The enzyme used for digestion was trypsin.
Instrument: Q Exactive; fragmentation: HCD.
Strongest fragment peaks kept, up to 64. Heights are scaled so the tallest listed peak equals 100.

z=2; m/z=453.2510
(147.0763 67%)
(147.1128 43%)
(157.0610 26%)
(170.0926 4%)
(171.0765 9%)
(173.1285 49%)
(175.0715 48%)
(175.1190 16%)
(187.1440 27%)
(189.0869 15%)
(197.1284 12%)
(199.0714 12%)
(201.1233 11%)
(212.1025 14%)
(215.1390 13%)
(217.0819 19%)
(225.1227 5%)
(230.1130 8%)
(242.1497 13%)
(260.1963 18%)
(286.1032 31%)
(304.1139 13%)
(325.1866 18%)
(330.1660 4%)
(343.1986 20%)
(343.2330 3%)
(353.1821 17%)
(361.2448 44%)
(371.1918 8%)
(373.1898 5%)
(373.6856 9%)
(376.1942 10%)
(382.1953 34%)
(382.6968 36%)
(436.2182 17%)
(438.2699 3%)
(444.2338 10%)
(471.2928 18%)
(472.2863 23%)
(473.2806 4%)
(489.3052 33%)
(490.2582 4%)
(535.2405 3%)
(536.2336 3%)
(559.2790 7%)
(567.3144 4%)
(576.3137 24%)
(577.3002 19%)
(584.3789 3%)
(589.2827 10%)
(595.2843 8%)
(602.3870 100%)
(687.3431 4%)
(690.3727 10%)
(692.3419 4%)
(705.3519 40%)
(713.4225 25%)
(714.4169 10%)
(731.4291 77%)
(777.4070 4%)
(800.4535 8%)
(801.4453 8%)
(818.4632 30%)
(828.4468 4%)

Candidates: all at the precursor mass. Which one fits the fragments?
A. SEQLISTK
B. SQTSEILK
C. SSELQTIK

C

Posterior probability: 99%
Fragment ions: y5 at 602.3870; y6 at 731.4291; a2 at 147.0763; b2 at 175.0715; y3 at 361.2448; y1 at 147.1128; y4 at 489.3052; b3-H2O at 286.1032; y7 at 818.4632; internal TI-CO at 187.1440; b2-H2O at 157.0610; y6-H2O at 713.4225; internal LQT at 343.1986; internal SE at 217.0819; y2 at 260.1963; y4-H2O at 471.2928; internal LQT-H2O at 325.1866; internal ELQ-H2O at 353.1821; internal SE-CO at 189.0869; internal QT-H2O at 212.1025; b3 at 304.1139; internal TI at 215.1390; internal LQ at 242.1497; internal SE-H2O at 199.0714; internal TI-H2O at 197.1284; y7-H2O at 800.4535; internal ELQ at 371.1918; internal QT at 230.1130; internal SEL at 330.1660; y3-H2O at 343.2330; y5-H2O at 584.3789